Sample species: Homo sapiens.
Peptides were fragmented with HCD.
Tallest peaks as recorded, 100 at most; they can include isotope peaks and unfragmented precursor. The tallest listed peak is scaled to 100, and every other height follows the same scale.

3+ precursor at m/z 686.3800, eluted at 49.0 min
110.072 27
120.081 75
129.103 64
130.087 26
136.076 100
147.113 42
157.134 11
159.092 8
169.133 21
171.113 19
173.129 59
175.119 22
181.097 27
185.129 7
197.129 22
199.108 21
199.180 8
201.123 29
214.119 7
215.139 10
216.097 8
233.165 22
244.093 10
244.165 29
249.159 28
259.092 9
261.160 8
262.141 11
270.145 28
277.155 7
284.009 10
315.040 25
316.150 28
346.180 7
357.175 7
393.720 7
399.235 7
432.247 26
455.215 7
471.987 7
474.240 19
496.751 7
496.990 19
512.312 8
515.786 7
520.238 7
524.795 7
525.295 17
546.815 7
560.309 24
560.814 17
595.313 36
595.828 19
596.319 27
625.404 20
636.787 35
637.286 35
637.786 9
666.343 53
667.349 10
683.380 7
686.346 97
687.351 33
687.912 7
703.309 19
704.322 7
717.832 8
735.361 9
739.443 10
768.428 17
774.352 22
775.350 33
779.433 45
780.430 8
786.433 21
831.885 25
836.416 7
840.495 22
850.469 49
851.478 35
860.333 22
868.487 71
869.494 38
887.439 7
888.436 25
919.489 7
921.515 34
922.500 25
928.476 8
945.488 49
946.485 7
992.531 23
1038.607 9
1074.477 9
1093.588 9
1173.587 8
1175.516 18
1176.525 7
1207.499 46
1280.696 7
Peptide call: [Carbamyl]-VLRVINEPTAAALAYGLDK [90%]
Modified residues: carbamylation on the N-terminus
Species: Homo sapiens
Observed mass: 2056.118 Da
Ion assignments: 129.103 is y1-H2O | 130.087 is y1-NH3 | 136.076 is Y immonium | 147.113 is y1 | 214.119 is internal-AAA | 262.141 is y2 | 270.145 is internal-PTA | 432.247 is y4 | 524.795 is b9-NH3^2 | 560.309 is b10-NH3^2 | 560.814 is b10-NH3^2 isotope | 595.313 is y5 | 595.828 is y12^2 | 596.319 is y5 isotope | 666.343 is y6 | 667.349 is y6 isotope | 779.433 is y7 | 780.430 is y7 isotope | 850.469 is y8 | 851.478 is y8 isotope | 921.515 is y9 | 992.531 is y10 | 1093.588 is y11